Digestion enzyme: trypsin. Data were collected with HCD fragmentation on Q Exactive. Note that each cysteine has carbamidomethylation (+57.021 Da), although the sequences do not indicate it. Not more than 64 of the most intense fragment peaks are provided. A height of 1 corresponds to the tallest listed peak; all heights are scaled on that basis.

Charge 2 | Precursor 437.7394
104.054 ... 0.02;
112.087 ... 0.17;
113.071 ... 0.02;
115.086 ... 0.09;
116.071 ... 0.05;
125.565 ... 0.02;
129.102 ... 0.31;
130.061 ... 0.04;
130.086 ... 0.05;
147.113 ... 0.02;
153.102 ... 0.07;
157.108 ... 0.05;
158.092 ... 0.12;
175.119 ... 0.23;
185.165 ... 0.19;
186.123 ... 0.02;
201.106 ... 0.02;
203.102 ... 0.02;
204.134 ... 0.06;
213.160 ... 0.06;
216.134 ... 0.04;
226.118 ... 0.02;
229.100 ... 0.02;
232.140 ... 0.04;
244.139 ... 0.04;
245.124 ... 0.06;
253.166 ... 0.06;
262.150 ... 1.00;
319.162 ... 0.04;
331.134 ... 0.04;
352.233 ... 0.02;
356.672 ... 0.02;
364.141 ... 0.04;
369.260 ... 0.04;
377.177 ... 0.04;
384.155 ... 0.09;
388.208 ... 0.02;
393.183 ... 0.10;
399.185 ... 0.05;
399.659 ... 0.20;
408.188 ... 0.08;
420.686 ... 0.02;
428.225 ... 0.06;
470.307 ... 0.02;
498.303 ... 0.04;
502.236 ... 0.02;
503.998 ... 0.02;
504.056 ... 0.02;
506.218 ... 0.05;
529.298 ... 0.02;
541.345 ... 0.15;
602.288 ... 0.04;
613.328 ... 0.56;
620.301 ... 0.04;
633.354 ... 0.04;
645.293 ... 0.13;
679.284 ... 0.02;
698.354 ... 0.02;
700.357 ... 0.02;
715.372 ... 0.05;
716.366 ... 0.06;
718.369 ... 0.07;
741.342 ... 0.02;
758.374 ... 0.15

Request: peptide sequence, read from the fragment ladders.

The precursor ion (m/z 437.7394, charge 2+) has a neutral mass of 873.464 Da.

Take water plus a proton (19.018) as the start and read the y series from the C-terminus:
y1 175.119: +156.101 = R
y2 262.150: +87.031 = S
y3 377.177: +115.027 = D
y4 506.218: +129.041 = E
Final y -> MH+: 368.25 = an unassigned stretch

The b-ion series, read from the N-terminus, with a start of 1.007 (one proton):
b2 213.160: +212.153 = a gap consistent with L/I + V
b3 369.260: +156.100 = R
b4 498.303: +129.043 = E
b5 613.328: +115.025 = D
b6 700.357: +87.029 = S
Step from the final b ion to the whole peptide (MH+ - H2O): 156.10 = R

Result: [212.153]REDSR, incomplete where a mass is shown.

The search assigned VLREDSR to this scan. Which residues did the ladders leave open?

212.153 = VL (calculated 212.152)
Calculated mass 873.467 Da; observed 873.464 Da.

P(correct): 0.99
Fragment ions: 262.150 -> y2; 613.328 -> b5; 175.119 -> y1; 185.165 -> a2; 112.087 -> immonium R-NH3; 758.374 -> y6-NH3; 645.293 -> y5-NH3; 158.092 -> y1-NH3; 245.124 -> y2-NH3; 213.160 -> b2; 506.218 -> y4; 157.108 -> y1-H2O; 498.303 -> b4; 369.260 -> b3; 377.177 -> y3; 244.139 -> y2-H2O; 470.307 -> a4; 388.208 -> y6++; 352.233 -> b3-NH3; 700.357 -> b6